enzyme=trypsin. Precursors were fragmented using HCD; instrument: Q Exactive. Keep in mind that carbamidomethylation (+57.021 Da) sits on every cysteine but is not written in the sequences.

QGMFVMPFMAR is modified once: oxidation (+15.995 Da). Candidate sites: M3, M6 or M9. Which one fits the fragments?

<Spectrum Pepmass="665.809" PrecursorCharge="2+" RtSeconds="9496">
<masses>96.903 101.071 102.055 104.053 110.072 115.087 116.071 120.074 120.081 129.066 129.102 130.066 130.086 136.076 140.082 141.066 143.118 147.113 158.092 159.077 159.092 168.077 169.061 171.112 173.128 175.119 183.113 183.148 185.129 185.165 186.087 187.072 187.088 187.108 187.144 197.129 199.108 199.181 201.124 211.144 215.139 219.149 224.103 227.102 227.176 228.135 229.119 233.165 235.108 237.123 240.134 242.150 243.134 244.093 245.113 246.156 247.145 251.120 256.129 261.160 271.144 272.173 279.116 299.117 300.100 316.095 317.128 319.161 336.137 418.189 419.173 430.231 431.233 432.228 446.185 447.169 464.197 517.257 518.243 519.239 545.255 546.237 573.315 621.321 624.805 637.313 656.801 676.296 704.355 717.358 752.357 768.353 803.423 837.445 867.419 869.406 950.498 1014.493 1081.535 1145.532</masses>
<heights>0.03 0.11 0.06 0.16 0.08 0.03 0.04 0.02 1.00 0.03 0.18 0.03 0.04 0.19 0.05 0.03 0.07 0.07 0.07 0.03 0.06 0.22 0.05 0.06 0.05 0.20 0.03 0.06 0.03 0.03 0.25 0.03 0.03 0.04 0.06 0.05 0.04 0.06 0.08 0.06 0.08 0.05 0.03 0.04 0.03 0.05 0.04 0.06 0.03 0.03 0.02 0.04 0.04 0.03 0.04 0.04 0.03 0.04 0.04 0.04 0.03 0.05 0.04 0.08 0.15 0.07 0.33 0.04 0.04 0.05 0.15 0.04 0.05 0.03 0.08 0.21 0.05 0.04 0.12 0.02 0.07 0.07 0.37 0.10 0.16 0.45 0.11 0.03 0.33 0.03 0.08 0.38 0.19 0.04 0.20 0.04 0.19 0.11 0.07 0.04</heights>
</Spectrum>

Ion(s) y5++ at 319.161 and y5 at 637.313: match for M9, no match for M6. A fit to b3 at 317.128, y5 at 637.313 and y6 at 768.353 is obtained with M9 and not with M3. M9 bears the modification, and the peptide is QGMFVMPFM[Oxidation]AR.

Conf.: confident, 99%
Matched peaks:
175.119  y1
246.156  y2
637.313  y5
319.161  y5++
768.353  y6
867.419  y7
1014.493  y8
1145.532  y9
186.087  b2
317.128  b3
464.197  b4
573.315  y5-CH4SO
704.355  y6-CH4SO
803.423  y7-CH4SO
950.498  y8-CH4SO
1081.535  y9-CH4SO
168.077  b2-H2O
169.061  b2-NH3
299.117  b3-H2O
300.100  b3-NH3
446.185  b4-H2O
447.169  b4-NH3
545.255  b5-H2O
546.237  b5-NH3
676.296  b6-H2O
101.071  a1
158.092  a2
656.801  p-H2O++
219.149  internal FV-CO
247.145  internal FV
251.120  internal MF-CO
279.116  internal MF
336.137  internal GMF
104.053  imm(M)
120.081  imm(F)